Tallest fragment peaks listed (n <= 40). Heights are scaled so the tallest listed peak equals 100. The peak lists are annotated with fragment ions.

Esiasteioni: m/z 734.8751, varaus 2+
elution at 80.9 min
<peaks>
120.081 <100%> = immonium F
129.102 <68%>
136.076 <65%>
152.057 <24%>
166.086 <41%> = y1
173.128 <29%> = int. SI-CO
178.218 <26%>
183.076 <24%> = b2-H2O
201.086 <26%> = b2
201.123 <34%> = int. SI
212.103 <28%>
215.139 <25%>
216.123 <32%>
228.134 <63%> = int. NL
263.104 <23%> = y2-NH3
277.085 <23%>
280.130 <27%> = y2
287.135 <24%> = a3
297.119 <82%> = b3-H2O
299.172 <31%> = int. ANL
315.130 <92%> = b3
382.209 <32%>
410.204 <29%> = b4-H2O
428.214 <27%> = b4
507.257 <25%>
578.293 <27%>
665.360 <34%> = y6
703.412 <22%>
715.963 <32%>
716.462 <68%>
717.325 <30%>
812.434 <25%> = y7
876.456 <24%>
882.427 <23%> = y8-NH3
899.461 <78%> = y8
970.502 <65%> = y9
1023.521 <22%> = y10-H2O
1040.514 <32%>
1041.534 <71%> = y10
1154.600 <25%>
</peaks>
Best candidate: EANLAASFGKSINF - almost certain, 99%
Explained intensity: 61%; Species: Homo sapiens

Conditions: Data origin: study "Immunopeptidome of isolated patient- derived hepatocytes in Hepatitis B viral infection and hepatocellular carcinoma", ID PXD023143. The specimen is from Homo sapiens. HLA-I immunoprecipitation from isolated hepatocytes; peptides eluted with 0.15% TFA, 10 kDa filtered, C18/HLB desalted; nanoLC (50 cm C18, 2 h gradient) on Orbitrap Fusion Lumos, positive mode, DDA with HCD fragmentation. Conditions of this sample: extract: HLA-I bound peptides (immunoprecipitation). Protease: none. The peptide ions were fragmented by HCD; the mass spectrometer was Orbitrap Fusion Lumos.